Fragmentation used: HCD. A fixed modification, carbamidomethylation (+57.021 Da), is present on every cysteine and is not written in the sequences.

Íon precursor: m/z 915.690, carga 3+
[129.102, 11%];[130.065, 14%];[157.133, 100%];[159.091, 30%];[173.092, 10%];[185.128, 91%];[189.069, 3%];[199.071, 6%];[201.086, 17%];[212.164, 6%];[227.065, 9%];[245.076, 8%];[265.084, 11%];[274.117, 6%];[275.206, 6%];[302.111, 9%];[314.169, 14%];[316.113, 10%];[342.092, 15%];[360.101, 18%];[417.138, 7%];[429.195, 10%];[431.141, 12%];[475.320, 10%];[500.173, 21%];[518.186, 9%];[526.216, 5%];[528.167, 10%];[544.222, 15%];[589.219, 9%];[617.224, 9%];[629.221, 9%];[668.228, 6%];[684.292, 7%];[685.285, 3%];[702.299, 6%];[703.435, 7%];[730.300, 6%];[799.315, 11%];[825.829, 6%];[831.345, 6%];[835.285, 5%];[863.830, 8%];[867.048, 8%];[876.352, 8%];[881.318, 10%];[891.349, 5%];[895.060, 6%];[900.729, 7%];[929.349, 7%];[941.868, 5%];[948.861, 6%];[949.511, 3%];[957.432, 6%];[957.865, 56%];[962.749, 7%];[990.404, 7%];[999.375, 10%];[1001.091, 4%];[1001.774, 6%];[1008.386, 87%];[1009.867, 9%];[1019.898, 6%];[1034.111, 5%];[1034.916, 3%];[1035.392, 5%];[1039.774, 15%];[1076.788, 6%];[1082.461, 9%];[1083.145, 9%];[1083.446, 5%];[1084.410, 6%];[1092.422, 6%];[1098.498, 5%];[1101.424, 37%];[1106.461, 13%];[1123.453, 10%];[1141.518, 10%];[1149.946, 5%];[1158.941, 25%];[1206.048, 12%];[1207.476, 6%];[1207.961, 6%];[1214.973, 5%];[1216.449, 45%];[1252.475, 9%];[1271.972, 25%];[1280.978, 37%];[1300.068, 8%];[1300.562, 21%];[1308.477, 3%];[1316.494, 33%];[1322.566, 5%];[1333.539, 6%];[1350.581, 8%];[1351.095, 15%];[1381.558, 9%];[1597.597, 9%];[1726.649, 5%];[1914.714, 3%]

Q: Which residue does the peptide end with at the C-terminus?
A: D, aspartate.

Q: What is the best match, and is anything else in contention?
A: LAEDDWTGMESEEENKKDDEEMD [99%]

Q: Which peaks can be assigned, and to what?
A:
a2 157.133
Imm-W 159.091
internal-AE-CO 173.092
b2 185.128
internal-GM 189.069
internal-AE 201.086
internal-ED-H2O 227.065
internal-ED 245.076
y2 265.084
internal-DW-CO 274.117
internal-DW 302.111
b3 314.169
internal-AED 316.113
internal-EDD-H2O 342.092
internal-EDD 360.101
internal-DDW 417.138
b4 429.195
internal-AEDD 431.141
internal-DDWT 518.186
b5-H2O 526.216
b5 544.222
b6 730.300
y13^2 799.315
b7 831.345
y14^2 863.830
y7 881.318
y15^2 929.349
y16-H2O^2 948.861
y16^2 957.865
y17-H2O^2 999.375
y17^2 1008.386
y18-H2O^2 1092.422
y18^2 1101.424
y9 1123.453
y19-H2O^2 1149.946
y19^2 1158.941
y20^2 1216.449
y21-H2O^2 1271.972
y21^2 1280.978
y22^2 1316.494
y11 1381.558
y13 1597.597
y14 1726.649
y16 1914.714

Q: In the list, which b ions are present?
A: b2, b3, b4, b5, b6 and b7.

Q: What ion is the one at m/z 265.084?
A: The m/z 265.084 peak is y2, meaning the last 2 residues (MD), charge 1+.

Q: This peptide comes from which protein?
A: Snurportin-1 (SNUPN, O95149), residues 65 to 87.